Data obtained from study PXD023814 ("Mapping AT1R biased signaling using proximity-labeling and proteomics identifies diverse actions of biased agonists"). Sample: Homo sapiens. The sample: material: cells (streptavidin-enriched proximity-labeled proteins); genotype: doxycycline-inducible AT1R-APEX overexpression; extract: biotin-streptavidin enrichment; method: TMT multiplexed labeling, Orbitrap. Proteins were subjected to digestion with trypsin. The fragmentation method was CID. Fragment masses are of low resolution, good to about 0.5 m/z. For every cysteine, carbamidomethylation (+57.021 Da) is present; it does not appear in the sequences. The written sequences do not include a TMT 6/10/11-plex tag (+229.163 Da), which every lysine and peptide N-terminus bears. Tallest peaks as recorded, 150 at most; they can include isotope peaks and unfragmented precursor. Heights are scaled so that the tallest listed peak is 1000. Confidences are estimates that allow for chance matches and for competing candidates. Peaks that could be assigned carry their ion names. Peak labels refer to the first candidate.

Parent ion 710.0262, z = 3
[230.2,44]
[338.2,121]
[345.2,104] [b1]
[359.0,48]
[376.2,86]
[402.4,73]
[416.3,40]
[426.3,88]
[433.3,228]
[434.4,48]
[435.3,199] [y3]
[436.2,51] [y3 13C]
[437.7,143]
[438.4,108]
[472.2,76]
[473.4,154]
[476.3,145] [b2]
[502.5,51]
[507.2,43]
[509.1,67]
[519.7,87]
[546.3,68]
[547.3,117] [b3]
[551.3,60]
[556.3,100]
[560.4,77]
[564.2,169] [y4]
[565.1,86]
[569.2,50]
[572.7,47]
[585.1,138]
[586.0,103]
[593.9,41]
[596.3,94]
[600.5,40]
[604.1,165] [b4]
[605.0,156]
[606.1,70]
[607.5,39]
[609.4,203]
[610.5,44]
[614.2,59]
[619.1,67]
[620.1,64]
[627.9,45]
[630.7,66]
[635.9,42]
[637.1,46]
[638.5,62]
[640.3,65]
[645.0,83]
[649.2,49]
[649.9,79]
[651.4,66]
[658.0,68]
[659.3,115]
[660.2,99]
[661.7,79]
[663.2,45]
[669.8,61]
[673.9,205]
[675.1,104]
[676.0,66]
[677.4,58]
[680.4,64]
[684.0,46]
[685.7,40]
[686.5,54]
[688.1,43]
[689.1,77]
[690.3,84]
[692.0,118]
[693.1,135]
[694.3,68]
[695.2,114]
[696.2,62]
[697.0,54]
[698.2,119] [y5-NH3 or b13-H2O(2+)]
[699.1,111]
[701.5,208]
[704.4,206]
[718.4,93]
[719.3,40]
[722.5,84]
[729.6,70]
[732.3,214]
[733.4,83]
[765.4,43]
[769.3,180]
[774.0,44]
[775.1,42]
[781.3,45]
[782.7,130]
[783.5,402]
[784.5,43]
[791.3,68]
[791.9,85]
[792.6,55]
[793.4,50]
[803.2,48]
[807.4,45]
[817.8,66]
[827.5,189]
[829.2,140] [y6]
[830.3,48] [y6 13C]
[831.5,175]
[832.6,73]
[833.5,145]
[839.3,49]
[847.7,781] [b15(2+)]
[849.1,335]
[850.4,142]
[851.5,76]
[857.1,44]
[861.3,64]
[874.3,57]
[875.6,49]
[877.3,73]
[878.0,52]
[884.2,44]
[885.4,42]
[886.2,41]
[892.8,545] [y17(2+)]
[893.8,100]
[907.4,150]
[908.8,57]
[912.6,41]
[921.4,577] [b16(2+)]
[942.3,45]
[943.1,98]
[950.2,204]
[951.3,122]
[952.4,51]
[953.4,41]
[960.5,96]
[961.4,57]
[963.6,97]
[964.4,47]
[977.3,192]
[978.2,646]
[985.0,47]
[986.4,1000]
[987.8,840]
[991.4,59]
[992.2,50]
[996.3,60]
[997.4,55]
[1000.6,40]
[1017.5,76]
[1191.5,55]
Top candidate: DMAGAQAAAVALNEEFLR with a sodium ion in place of a proton (+21.982 Da); the site is not settled (tentative)
Neutral mass: 2127.057 Da